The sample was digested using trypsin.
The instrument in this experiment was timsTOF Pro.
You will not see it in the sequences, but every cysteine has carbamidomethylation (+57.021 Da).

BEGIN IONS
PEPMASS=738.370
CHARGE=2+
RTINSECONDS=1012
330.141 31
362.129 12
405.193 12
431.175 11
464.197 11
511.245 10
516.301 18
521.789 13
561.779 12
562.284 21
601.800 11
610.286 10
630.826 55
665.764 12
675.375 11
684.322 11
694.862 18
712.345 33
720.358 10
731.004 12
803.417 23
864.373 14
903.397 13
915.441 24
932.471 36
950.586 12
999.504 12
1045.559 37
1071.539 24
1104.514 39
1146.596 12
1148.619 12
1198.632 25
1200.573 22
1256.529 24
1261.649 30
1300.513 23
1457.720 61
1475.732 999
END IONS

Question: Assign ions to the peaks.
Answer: y3 (405.193), y6 (803.417), y7 (932.471), y8 (1045.559), y9 (1146.596), y10++ (630.826), y11++ (694.862), b3 (330.141), b8 (915.441), b9 (1071.539), b10 (1200.573), p (1475.732)

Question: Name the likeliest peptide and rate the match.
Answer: SQNTLEIEREEK, probability 99%